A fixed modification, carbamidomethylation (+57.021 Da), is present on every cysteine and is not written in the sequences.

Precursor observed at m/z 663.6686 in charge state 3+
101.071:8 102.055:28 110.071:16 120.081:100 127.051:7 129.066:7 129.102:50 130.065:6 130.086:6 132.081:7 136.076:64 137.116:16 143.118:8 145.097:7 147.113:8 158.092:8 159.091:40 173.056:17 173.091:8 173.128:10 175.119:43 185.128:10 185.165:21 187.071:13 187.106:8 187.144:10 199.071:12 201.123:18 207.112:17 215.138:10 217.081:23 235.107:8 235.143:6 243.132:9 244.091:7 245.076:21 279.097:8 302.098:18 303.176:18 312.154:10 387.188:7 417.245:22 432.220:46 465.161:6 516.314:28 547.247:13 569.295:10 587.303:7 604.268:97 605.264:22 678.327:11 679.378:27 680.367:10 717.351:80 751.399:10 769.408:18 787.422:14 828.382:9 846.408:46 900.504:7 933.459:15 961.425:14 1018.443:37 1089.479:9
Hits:
- ESLKELSLAGN(deam)ELGDEGAR	0.99
Modified residues: deamidation on N11; Calculated mass: 1987.9698 Da; Share of listed intensity explained: 51%; Bonds covered: 12 of 18; Protein match: Ribonuclease inhibitor (RNH1, P13489); Position in protein: 284-302
Ions assigned:
ion	m/z
y1	175.119
y3	303.176
y4	432.220
y5	547.247
y6	604.268
y7	717.351
y9	961.425
y10	1018.443
y11	1089.479
b2	217.081
b5	587.303
b7	787.422
b8	900.504
y1-17	158.092
y8-18	828.382
b2-18	199.071
b3-18	312.154
b5-18	569.295
b7-18	769.408
a1	102.055
int(AG-28)	101.071
int(AG)	129.066
int(GN(deam))	173.056
int(SL-28)	173.128
int(LA)	185.128
int(EG)	187.071
int(SL)	201.123
int(EL-28)	215.138
int(EL)	243.132
int(AGN(deam))	244.091
int(N(deam)E)	245.076
int(GN(deam)E)	302.098

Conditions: organism=Homo sapiens. Sample details: material: breast tumour tissue (FFPE) spiked with super-SILAC mix. Proteolysis was carried out with trypsin. Dissociation method: HCD.